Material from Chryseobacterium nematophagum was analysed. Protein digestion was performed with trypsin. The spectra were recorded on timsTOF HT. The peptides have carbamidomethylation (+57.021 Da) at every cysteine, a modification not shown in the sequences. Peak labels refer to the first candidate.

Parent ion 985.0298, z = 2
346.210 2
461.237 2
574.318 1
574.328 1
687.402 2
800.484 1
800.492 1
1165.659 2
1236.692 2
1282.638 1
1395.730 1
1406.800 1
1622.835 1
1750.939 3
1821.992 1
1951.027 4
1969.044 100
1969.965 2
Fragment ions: 346.210 y3, 461.237 y4, 574.318 y5, 687.402 y6, 800.484 y7, 1165.659 y10, 1236.692 y11, 1406.800 y13, 1750.939 y16, 1821.992 y17, 1282.638 b12, 1395.730 b13, 574.328 y10-H2O(2+), 1969.044 precursor
Potential peptides:
1. FAQESGLADHIILLDAQK, almost certain
Modified residues: none
Chemical formula: C88H141N23O28
Calculated mass: 1968.0316 Da
Bonds covered: 10 of 17
Measured neutral mass: 1968.045 Da
Stretches of unproven order: Q3-S5, G6-L7, D9-I11, A16-K18